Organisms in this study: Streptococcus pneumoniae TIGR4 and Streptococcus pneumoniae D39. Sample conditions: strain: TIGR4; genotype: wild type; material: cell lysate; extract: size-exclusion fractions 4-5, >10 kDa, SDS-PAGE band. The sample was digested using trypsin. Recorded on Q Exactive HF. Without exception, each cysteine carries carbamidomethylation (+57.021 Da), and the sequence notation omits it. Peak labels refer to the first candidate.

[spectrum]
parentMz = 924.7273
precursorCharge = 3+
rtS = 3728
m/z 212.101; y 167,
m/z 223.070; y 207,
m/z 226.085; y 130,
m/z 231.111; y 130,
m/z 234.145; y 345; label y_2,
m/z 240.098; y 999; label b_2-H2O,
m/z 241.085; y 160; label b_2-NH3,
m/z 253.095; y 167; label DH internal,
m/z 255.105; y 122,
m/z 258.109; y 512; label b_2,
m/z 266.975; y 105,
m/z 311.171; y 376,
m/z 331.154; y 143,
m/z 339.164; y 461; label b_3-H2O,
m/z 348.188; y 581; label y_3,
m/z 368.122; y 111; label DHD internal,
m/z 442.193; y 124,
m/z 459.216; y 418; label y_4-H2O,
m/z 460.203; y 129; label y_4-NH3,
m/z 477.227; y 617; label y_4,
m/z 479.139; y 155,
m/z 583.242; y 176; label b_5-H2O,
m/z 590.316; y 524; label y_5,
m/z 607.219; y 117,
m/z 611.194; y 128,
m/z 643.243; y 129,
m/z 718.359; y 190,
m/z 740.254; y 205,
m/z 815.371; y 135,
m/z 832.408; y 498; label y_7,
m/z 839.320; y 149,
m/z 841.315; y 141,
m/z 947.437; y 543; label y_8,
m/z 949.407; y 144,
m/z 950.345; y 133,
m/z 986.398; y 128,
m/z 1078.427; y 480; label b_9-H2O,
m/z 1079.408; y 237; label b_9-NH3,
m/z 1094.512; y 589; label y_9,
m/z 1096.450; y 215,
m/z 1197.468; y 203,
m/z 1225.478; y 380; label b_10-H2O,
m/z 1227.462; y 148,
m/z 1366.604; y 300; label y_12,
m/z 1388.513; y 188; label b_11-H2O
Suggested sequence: EQVEDQDHDFYGSQFDNQIENSK (0.90)
Elemental formula: C117H166N32O47
Monoisotopic mass: 2771.1583 Da
Bonds covered: 9 of 22
Protein: UDP-N-acetylmuramoyl-L-alanyl-D-glutamate--L-lysine ligase (murE, Q04JL8)